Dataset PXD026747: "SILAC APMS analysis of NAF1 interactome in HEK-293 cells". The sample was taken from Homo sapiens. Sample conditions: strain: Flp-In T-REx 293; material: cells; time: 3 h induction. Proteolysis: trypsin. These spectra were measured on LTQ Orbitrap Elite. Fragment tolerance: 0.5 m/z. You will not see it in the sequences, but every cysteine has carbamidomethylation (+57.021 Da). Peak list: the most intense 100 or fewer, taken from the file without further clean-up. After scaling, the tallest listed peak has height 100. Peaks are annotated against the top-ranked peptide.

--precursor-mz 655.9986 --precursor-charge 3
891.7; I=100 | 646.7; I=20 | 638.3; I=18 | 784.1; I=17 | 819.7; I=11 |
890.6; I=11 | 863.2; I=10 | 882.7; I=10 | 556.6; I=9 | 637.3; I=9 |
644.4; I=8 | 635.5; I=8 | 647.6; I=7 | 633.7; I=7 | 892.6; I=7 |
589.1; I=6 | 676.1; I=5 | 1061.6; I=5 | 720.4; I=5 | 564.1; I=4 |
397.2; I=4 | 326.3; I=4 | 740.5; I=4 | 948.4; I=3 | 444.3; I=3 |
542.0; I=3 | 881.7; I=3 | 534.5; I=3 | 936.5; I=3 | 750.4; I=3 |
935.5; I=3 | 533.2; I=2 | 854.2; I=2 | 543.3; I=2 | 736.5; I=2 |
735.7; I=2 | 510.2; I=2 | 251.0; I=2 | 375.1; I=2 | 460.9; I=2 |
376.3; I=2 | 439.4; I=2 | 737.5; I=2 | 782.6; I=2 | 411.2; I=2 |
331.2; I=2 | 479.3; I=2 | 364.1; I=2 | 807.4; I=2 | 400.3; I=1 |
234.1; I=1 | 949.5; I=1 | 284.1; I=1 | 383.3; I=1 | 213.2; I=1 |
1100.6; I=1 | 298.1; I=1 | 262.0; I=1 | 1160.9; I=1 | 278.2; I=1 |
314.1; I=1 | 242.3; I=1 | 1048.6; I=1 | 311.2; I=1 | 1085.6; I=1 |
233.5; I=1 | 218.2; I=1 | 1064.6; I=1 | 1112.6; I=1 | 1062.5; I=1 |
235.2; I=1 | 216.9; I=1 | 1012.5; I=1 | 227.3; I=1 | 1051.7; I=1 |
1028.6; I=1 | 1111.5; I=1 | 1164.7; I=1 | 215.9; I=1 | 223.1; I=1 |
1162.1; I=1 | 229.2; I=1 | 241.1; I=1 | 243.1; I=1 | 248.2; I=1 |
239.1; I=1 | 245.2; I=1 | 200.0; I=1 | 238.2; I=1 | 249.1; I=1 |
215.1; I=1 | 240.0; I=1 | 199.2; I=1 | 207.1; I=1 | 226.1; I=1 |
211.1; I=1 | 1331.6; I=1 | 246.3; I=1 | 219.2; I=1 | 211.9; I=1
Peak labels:
y7 2+	460.9
y12 2+	676.1
y13 2+ +E	740.5
y14 2+ +S	784.1
y15 2+ +A	819.7
y16 2+ +S	863.2
y17 2+ +G	891.7
b14 2+	644.4
y4-NH3	533.2
y11-H2O 2+	638.3
y17-H2O 2+	882.7
b14-H2O 2+	635.5
Candidates, best first: {"AIGSASEGAQSSLQEVYHK[Label:2H(4)]": 0.99}
PTMs: a SILAC label on K19 | Error: -0.1 ppm | Intensity explained: 51% | Bond coverage: 8 of 18 | Organism: Homo sapiens | Measured neutral mass: 1964.974 Da